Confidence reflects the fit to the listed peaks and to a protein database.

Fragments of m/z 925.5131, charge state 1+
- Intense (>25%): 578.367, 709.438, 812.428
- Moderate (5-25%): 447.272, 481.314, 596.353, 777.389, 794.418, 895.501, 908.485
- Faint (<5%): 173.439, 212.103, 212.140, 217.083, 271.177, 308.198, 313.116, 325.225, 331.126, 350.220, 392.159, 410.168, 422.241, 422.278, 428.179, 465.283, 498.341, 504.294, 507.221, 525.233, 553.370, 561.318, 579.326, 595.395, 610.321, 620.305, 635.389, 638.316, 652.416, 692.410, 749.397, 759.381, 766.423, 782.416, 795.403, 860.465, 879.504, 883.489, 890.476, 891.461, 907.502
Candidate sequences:
#1 SEGGPPLRI, probability 99%
Formula: C40H68N12O13
Monoisotopic mass: 924.5029 Da
Mass error: +3.2 ppm
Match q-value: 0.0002
Organism: Homo sapiens
Order not shown by the fragments: S1-E2
Assignments: 709.438 = y7 | 578.367 = y5-NH3 | 908.485 = prec-NH3 | 794.418 = b8 | 481.314 = y4-NH3 | 777.389 = b8-NH3 | 595.395 = y5 | 635.389 = y6-NH3 | 692.410 = y7-NH3 | 410.168 = b5-H2O | 331.126 = b4 | 907.502 = prec-H2O | 638.316 = b7 | 766.423 = a8 | 525.233 = b6 | 308.198 = int PPL | 428.179 = b5 | 610.321 = a7 | 313.116 = b4-H2O | 652.416 = y6 | 212.103 = int GGP | 507.221 = b6-H2O | 620.305 = b7-H2O | 498.341 = y4 | 217.083 = b2

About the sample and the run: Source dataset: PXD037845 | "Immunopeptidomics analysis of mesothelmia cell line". The sample material stems from Homo sapiens. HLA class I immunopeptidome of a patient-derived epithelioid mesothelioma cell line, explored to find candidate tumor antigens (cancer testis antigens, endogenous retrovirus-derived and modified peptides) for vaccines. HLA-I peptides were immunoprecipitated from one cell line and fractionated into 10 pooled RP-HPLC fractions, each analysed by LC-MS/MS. Was there a digestion step? No, the peptides were measured without protease treatment. The mass spectrometer was Orbitrap Fusion.